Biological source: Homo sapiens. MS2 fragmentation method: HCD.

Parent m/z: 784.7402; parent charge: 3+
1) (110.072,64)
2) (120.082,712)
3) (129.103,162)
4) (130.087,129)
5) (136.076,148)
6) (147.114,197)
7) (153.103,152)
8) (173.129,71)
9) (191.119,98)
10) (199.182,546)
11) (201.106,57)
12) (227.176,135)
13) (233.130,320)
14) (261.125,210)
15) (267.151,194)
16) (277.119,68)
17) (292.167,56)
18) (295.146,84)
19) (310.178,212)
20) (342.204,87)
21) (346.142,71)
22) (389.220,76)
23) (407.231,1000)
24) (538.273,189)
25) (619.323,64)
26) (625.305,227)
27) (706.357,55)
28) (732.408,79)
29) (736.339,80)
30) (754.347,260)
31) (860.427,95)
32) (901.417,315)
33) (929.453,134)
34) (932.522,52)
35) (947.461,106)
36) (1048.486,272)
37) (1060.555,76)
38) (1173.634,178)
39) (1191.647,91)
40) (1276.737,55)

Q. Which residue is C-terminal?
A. K, that is, lysine.

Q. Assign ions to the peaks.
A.
407.231 y3
120.082 Imm-F
901.417 y7
1048.486 y8
754.347 y6
625.305 y5
310.178 y2
261.125 y4-NH3^2
147.114 y1
267.151 int(FF-CO)
538.273 y4
1173.634 b11-H2O
129.103 y1-H2O
136.076 Imm-Y
130.087 y1-NH3
1191.647 b11
295.146 int(FF)
736.339 y6-H2O
732.408 b6
389.220 y3-H2O
1060.555 y18^2
277.119 int(FE)
292.167 y2-H2O
932.522 b8

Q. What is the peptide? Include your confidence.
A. MTDKKKISATSIFFESMPYK
How sure: firm

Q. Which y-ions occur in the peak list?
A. y1, y2, y3, y4, y5, y6, y7, y8 and y18.

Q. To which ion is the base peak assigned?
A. The annotation at m/z 407.231 is y3, which stands for the last 3 residues (PYK), charge 1+.

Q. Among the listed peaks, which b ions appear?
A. b6, b8 and b11.